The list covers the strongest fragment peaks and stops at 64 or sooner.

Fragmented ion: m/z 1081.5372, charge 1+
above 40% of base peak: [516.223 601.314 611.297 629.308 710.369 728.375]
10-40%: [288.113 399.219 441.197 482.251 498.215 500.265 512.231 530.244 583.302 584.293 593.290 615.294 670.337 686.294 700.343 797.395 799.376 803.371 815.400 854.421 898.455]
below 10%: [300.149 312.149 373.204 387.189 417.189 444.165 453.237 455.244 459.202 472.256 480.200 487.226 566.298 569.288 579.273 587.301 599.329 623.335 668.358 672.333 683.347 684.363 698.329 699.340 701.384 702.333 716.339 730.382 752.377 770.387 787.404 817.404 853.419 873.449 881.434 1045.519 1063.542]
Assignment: EVTEGIVSTF
Confidence: 99%
Mods: none
Calculated monoisotopic mass: 1080.5339 Da
Error: -3.7 ppm
Bond coverage: 7 of 9
Organism: Homo sapiens
Observed mass: 1080.530 Da
Annotation:
288.113: internal TEG
300.149: internal EGI
387.189: internal VTEG
399.219: internal EGIV
453.237: y4+
459.202: b4+
498.215: b5-H2O+
516.223: b5+
601.314: a6+
611.297: b6-H2O+
623.335: y6+
629.308: b6+
710.369: b7-H2O+
728.375: b7+
752.377: y7+
787.404: a8+
797.395: b8-H2O+
815.400: b8+
853.419: y8+
898.455: b9-H2O+

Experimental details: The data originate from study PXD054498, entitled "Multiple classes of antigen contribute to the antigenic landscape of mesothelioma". Taxonomy: Homo sapiens. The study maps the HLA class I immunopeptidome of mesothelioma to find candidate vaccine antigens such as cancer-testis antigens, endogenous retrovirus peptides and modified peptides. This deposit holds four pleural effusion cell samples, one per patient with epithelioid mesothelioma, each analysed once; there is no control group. The sample: material: pleural effusion cells; clinical group: epithelioid malignant pleural mesothelioma; extract: HLA class I peptides (W6/32 immunoprecipitation). Undigested sample; no protease applied. Recorded on Bruker Daltonics timsTOF series.